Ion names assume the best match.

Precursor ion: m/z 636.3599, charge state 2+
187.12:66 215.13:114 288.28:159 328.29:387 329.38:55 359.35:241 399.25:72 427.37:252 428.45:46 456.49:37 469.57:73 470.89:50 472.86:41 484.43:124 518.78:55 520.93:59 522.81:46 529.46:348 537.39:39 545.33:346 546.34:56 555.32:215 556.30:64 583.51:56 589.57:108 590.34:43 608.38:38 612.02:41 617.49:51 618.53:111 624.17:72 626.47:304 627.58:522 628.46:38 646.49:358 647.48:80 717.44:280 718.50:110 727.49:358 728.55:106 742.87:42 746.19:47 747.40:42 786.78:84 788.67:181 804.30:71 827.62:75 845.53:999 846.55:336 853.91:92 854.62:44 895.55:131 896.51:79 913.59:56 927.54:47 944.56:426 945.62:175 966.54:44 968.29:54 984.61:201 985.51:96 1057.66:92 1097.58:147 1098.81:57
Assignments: 187.12 (a2) | 215.13 (b2) | 288.28 (y2) | 328.29 (b3) | 359.35 (y3) | 399.25 (a4) | 427.37 (b4) | 428.45 (b4 13C) | 456.49 (a5) | 472.86 (y9²⁺) | 484.43 (b5) | 529.46 (y10²⁺) | 537.39 (b6-H2O) | 545.33 (y4) | 546.34 (y4 13C) | 555.32 (b6) | 556.30 (b6 13C) | 608.38 (b7-H2O) | 626.47 (b7) | 627.58 (parent-H2O²⁺) | 646.49 (y5) | 647.48 (y5 13C) | 717.44 (y6) | 718.50 (y6 13C) | 727.49 (b8) | 728.55 (b8 13C) | 788.67 (y7) | 827.62 (y8-H2O) | 845.53 (y8) | 846.55 (y8 13C) | 895.55 (b9-H2O) | 896.51 (b9-H2O 13C) | 913.59 (b9) | 927.54 (y9-NH3) | 944.56 (y9) | 945.62 (y9 13C) | 966.54 (b10-H2O) | 984.61 (b10) | 985.51 (b10 13C) | 1057.66 (y10) | 1097.58 (b11)
Interpretation: DVIVGAATWALR (confidence 99%)
Formula: C58H94N16O16 | Error: +1.5 ppm | Bonds covered: 10 of 11 | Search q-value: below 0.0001 | Precursor neutral mass: 1270.705 Da | Residues whose order the peaks leave open: D1-V2

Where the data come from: Species in the dataset: Bathymodiolus thermophilus and Bathymodiolus azoricus. Experimental condition: material: gill tissue. The digest was prepared with trypsin. Fragments were measured at unit resolution, so match them within 0.5 m/z.